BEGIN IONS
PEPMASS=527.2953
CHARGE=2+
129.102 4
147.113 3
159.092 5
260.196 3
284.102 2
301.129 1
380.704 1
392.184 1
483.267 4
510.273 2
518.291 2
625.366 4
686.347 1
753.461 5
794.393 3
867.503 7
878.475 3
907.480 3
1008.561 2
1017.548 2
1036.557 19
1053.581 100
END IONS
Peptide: WNKVHELK - 99%
PTMs: none; Formula: C49H76N14O12; Explained intensity: 80%; Bonds covered: 5 of 7; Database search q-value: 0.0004; Precursor neutral mass: 1052.576 Da; Stretches of unproven order: V4-E6
Peak identities:
mz,ion
1053.581,precursor
867.503,y7
753.461,y6
159.092,imm W
625.366,y5
129.102,y1-H2O
794.393,b6
147.113,y1
260.196,y2
907.480,b7
284.102,b2-NH3
518.291,precursor-H2O²⁺
301.129,b2

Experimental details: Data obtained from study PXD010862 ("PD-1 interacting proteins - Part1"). Sample organism: Mus musculus. The study identifies proteins interacting with the coinhibitory receptor PD-1 in primary mouse CD4+ effector T cells by affinity purification of endogenously Twin-Strep-tagged PD-1 followed by mass spectrometry. Cells from PD-1-OST knock-in mice and from wild-type control mice were left unstimulated or treated with pervanadate for 2, 5 or 15 min, in three independent biological replicates. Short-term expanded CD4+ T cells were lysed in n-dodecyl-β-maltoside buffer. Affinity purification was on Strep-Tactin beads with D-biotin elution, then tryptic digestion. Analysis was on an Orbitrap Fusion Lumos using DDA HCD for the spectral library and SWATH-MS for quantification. Sample details: material: CD4+ effector T cells; extract: Strep-Tactin affinity purification of PD-1 complexes. Cleaved with trypsin. The measurements were made on Orbitrap Fusion Lumos. Processing: isotope clusters collapsed and converted to charge 1; other peaks left as measured.